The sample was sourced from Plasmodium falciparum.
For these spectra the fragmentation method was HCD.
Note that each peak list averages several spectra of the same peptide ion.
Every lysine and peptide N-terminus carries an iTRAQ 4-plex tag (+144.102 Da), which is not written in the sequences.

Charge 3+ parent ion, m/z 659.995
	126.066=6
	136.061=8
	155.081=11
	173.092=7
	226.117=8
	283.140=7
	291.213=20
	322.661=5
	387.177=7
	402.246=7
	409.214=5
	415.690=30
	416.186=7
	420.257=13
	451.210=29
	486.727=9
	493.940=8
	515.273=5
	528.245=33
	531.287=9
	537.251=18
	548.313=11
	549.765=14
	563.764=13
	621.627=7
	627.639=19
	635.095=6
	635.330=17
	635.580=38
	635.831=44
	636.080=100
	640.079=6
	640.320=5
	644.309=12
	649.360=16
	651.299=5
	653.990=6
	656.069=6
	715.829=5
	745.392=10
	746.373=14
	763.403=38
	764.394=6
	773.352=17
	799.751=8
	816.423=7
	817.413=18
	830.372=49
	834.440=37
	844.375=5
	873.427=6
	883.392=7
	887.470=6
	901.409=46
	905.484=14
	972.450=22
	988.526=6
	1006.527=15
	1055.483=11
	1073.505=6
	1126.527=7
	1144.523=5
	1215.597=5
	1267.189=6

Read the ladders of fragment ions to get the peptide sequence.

The neutral mass of the precursor (m/z 659.995, 3+) is 1976.963 Da.

From a start of water plus a proton (19.018), the y ions read from the C-terminal end:
y1 291.213: +272.195 = K(+144.10)
y2 420.257: +129.044 = E
y3 548.313: +128.056 = Q
y4 649.360: +101.047 = T
y5 763.403: +114.043 = N
y6 834.440: +71.037 = A
y7 905.484: +71.044 = A
y8 1006.527: +101.043 = T
What is left from the last y ion to MH+: 971.44 = an unassigned stretch

b series, N-terminal end first, starting from the mass of a proton (1.007):
b? 515.273: +514.266 = an unassigned stretch
b? 644.309: +129.036 = E
b? 773.352: +129.043 = E
b? 830.372: +57.020 = G
b? 901.409: +71.037 = A
b? 972.450: +71.041 = A
b? 1073.505: +101.055 = T
b? 1144.523: +71.018 = A

So far the sequence reads [514.266]EEGAATAANTQEK, with masses in place of the unread parts.

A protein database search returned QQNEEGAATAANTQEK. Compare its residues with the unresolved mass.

- (itraq4)-QQN: calculated 514.262, observed 514.266
Calculated mass 1976.964 Da; observed 1976.963 Da.

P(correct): 99%
Peaks accounted for:
- 155.081: int(AT-H2O)
- 173.092: int(AT)
- 291.213: y1
- 402.246: y2-H2O
- 409.214: y6-NH3++
- 420.257: y2
- 515.273: b3
- 531.287: y3-NH3
- 548.313: y3
- 644.309: b4
- 649.360: y4
- 653.990: parent-H2O+++
- 745.392: y5-H2O
- 746.373: y5-NH3
- 763.403: y5
- 764.394: y5 isotope
- 773.352: b5
- 816.423: y6-H2O
- 817.413: y6-NH3
- 830.372: b6
- 834.440: y6
- 883.392: b7-H2O
- 887.470: y7-H2O
- 901.409: b7
- 905.484: y7
- 972.450: b8
- 988.526: y8-H2O
- 1006.527: y8
- 1055.483: b9-H2O
- 1073.505: b9
- 1126.527: b10-H2O
- 1144.523: b10